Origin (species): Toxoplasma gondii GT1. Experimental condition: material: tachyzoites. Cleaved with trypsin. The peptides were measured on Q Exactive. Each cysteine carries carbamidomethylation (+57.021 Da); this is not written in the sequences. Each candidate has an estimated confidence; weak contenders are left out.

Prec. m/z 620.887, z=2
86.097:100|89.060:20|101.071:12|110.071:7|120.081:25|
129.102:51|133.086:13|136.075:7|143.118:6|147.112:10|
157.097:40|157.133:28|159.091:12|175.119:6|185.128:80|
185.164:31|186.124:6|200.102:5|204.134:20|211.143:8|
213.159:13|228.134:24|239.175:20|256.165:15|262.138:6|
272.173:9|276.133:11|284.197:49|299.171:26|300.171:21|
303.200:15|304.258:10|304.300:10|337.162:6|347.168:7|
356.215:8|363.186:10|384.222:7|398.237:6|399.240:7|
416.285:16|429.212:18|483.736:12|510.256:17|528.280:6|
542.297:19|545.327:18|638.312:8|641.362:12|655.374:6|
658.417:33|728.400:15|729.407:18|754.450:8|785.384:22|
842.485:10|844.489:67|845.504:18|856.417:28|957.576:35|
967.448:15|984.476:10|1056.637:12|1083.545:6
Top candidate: LAVLWLELVGK (99%)
Explained intensity: 60%
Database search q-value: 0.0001
Protein match: Putative exportin 1 (TGGT1_249530, S7V0R9)
Organism: Toxoplasma gondii
Measured neutral mass: 1239.759 Da
Order not fixed by the main ion series: L1-A2
Fragment ions:
147.112 y1
204.134 y2
303.200 y3
416.285 y4
545.327 y5
658.417 y6
844.489 y7
957.576 y8
1056.637 y9
185.128 b2
284.197 b3
129.102 y1-18
186.124 y2-18
157.133 a2
157.097 internal VG
185.164 internal VL-28
213.159 internal VL
272.173 internal LW-28
300.171 internal LW
356.215 internal LEL
399.240 internal VLW
429.212 internal WLE
542.297 internal LWLE
86.097 Imm-L/I
159.091 Imm-W